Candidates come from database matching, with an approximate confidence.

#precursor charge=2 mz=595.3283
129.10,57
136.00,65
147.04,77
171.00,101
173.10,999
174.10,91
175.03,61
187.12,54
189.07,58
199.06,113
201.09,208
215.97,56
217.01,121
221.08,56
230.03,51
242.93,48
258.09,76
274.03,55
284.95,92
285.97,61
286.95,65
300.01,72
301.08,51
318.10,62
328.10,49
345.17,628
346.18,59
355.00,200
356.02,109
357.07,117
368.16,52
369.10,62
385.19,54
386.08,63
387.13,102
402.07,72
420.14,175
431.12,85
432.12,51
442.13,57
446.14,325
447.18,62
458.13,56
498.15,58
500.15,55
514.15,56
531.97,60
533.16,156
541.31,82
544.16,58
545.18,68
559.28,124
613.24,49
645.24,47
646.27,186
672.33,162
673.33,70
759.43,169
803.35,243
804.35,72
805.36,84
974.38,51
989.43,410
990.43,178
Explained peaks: 129.10 = y1-H2O, 147.04 = y1, 173.10 = a2, 201.09 = b2, 258.09 = b3, 345.17 = y3, 369.10 = b4-H2O, 387.13 = b4, 446.14 = y4, 447.18 = y4 13C, 500.15 = b5-H2O, 541.31 = y5-H2O, 559.28 = y5, 613.24 = b6-H2O, 672.33 = y6, 673.33 = y6 13C, 803.35 = y7, 804.35 = y7 13C, 989.43 = y9, 990.43 = y9 13C
Peptide matches:
#1 SLGEMLLTPTK: 99%
Calculated mass: 1188.6424 Da
Precursor error: -0.3 ppm
Bond coverage: 8 of 10

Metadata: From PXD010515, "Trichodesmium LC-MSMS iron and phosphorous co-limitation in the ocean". The sample analysed here came from Trichodesmium erythraeum IMS101. The sample: strain: IMS101. Protein cleavage by trypsin. The spectra were recorded on Orbitrap Fusion. The fragment scans are low resolution (about ±0.5 m/z).